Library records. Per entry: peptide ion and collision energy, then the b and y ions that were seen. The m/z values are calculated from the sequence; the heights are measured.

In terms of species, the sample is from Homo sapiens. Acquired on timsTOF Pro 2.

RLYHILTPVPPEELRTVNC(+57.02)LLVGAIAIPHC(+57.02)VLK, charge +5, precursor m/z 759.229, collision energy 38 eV
285.661, 295 = b4++
342.203, 135 = b5++
377.207, 189 = y6++
398.745, 328 = b6++
433.256, 94 = b3
433.749, 99 = y7++
449.269, 295 = b7++
497.795, 216 = b8++
519.296, 160 = y4
547.329, 295 = b9++
570.315, 159 = b4
589.839, 173 = y11++
639.374, 151 = y12++
656.355, 207 = y5
683.399, 234 = b5
708.904, 157 = b12++
753.408, 1000 = y6
773.425, 153 = b13++
796.483, 148 = b6
866.492, 155 = y7
897.531, 168 = b7
937.529, 160 = y8
1050.613, 272 = y9
1065.097, 216 = b18++
1093.652, 117 = b9
1121.650, 50 = y10
1124.145, 261 = y20++
1145.112, 122 = b19++
1178.671, 104 = y11
1188.666, 117 = y21++
1190.704, 97 = b10
1201.654, 198 = b20++
1258.196, 144 = b21++
1277.740, 99 = y12
1350.240, 164 = y24++
1371.760, 115 = b24++
1390.824, 70 = y13

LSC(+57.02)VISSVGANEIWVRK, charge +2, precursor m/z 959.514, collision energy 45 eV
361.154, 1000 = b3
460.222, 876 = b4
573.307, 489 = b5
588.362, 533 = y4
660.339, 496 = b6
830.488, 328 = y6
846.439, 569 = b8
944.531, 474 = y7
1072.590, 445 = y9
1088.541, 817 = b11
1171.658, 350 = y10
1258.690, 292 = y11
1330.667, 372 = b13
1345.722, 197 = y12
1458.806, 431 = y13
1516.746, 453 = b14

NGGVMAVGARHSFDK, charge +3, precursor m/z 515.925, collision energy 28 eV
229.093, 663 = b3
544.286, 869 = y10++
609.806, 1000 = y11++
659.340, 754 = y12++
687.851, 834 = y13++
716.362, 611 = y14++
860.437, 309 = y7
917.459, 423 = y8

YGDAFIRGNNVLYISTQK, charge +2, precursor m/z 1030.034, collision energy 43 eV
376.219, 562 = y3
463.251, 791 = y4
554.225, 1000 = b5
576.335, 543 = y5
739.398, 838 = y6
1108.517, 647 = b10
1320.670, 448 = b12
1483.733, 562 = b13